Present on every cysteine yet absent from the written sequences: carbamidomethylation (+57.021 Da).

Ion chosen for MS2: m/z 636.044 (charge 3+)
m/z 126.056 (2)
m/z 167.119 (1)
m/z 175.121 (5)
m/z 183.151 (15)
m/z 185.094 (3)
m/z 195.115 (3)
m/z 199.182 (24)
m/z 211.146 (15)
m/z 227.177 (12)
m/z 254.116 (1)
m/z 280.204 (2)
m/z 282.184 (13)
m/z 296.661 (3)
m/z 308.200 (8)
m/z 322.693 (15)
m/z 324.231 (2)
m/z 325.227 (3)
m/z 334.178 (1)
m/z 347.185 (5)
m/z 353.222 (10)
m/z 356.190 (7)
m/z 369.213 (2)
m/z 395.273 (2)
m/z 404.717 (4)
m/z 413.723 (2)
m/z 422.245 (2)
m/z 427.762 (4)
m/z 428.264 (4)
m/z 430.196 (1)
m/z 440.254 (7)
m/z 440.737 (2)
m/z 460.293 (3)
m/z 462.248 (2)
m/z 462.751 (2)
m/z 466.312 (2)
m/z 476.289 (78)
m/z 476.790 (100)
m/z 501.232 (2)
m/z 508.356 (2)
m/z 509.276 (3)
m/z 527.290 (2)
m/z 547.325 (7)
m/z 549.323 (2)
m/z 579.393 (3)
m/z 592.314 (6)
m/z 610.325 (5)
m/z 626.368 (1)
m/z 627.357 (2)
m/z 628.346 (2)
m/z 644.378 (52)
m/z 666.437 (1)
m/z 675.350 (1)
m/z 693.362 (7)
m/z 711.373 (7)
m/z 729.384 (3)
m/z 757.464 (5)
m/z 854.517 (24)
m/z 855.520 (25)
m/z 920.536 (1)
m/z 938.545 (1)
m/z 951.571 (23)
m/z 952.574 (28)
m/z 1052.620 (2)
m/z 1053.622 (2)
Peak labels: 175.121 [y1]; 460.293 [y4]; 547.325 [y5]; 644.378 [y6]; 322.693 [y6^2+]; 757.464 [y7]; 854.517 [y8]; 427.762 [y8^2+]; 951.571 [y9]; 476.289 [y9^2+]; 1052.620 [y10]; 227.177 [b2]; 324.231 [b3]; 508.356 [b5]; 579.393 [b6]; 626.368 [y6-18]; 627.357 [y6-17]; 199.182 [a2]; 167.119 [internal-PP-28]; 183.151 [internal-LP-28]; 185.094 [internal-PS]; 195.115 [internal-PP]; 211.146 [internal-LP]; 282.184 [internal-PLA]; 308.200 [internal-PPL]; 353.222 [internal-PLAA]; 440.254 [internal-PLAAS]; 527.290 [internal-PLAASS]; 855.520 [y8 isotope]
Peptide call: LLPLAASSTTPPLPSSVVR [very strong]
Molecular formula: C86H148N22O26 | Calculated mass: 1905.0935 Da | Protein: Tigger transposable element-derived protein 3 (TIGD3, Q6B0B8) | Protein positions: 284-302 | Taxon: Homo sapiens

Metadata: The sample derives from Homo sapiens. Peptides were generated by digestion with trypsin. The data were collected using HCD fragmentation.